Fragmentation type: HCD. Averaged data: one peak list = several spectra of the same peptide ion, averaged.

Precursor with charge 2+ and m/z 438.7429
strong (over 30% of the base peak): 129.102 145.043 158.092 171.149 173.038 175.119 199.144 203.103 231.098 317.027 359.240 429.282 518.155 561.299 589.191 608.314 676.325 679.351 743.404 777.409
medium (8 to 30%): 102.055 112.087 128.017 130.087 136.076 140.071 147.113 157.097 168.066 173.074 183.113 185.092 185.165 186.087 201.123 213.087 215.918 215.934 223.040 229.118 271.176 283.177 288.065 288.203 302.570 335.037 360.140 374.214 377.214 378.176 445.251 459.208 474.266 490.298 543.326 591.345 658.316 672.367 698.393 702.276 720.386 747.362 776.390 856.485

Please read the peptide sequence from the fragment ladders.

Neutral precursor mass: 875.471 Da, from m/z 438.7429 at charge 2+.

The y series is read from the C-terminus and starts from water plus a proton (19.018):
y1 175.119: +156.101 = R
y3 377.214: +202.095 = a mass that would fit A + M, or C + V, or T + T
y4 490.298: +113.084 = L/I
y5 591.345: +101.047 = T
y6 720.386: +129.041 = E
y7 777.409: +57.023 = G
Intact peptide (MH+) less the final y ion: 99.07 = V

Combined: VGETL<202.095>R. These steps give only the mass of each gap. Read L as L or I.

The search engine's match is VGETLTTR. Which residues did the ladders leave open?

202.095 = TT (calculated 202.095)
Its calculated mass is 875.471 Da, and the precursor gives 875.471.

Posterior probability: 0.99
Assignments:
- 102.06: imm(E)
- 112.09: imm(R-NH3)
- 129.10: a2
- 157.10: b2
- 158.09: y1-NH3
- 175.12: y1
- 377.21: y3
- 490.30: y4
- 591.35: y5
- 720.39: y6
- 777.41: y7